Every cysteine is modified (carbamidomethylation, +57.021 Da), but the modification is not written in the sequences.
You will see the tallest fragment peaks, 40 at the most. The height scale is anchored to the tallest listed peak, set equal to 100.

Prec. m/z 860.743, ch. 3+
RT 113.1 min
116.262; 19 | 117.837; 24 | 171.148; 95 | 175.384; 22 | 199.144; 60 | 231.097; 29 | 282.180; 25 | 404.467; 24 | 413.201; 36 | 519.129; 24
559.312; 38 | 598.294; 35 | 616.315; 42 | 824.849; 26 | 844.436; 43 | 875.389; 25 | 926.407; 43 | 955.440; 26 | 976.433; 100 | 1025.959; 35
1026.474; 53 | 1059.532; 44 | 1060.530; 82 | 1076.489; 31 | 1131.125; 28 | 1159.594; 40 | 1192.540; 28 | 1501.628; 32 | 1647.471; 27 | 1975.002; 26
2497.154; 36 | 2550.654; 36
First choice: VVTETVTTTFSDQTDEQHGDTIR (probable)
Modified residues: none
Formula: C107H170N30O44
Backbone bonds with an ion: 8 of 22
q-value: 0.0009
Organism: Physcomitrium patens
Order taken from the database: T3-E4, S11-D15, E16-R23
Assignments:
116.262; 19 = unknown | 117.837; 24 = unknown | 171.148; 95 = a2 | 175.384; 22 = unknown | 199.144; 60 = b2 | 231.097; 29 = unknown | 282.180; 25 = b3-18 | 404.467; 24 = unknown | 413.201; 36 = unknown | 519.129; 24 = unknown
559.312; 38 = unknown | 598.294; 35 = unknown | 616.315; 42 = unknown | 824.849; 26 = y14^2 | 844.436; 43 = unknown | 875.389; 25 = y15^2 | 926.407; 43 = unknown | 955.440; 26 = y8 | 976.433; 100 = y17^2 | 1025.959; 35 = y18^2
1026.474; 53 = unknown | 1059.532; 44 = unknown | 1060.530; 82 = unknown | 1076.489; 31 = y19^2 | 1131.125; 28 = unknown | 1159.594; 40 = unknown | 1192.540; 28 = unknown | 1501.628; 32 = y13 | 1647.471; 27 = unknown | 1975.002; 26 = unknown
2497.154; 36 = unknown | 2550.654; 36 = unknown

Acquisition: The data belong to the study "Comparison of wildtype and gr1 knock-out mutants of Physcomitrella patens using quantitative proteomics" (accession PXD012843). This one is from Physcomitrium patens. The study asks how loss of the plastid/mitochondrial glutathione reductase GR1 affects the moss proteome and redox balance. Wild-type background (redox sensor line) and gr1 knockout protonema were metabolically labelled with 15N and mixed, under low light or after 1 h of high light, with one label swap per light condition. Conditions of this sample: material: protonema; treatment: high light; time: 1 h; mixed genotypes: wild type background (plastid roGFP2 sensor line) and gr1 knockout. The digest was prepared with trypsin. Fragmentation by HCD; spectra measured on Q Exactive.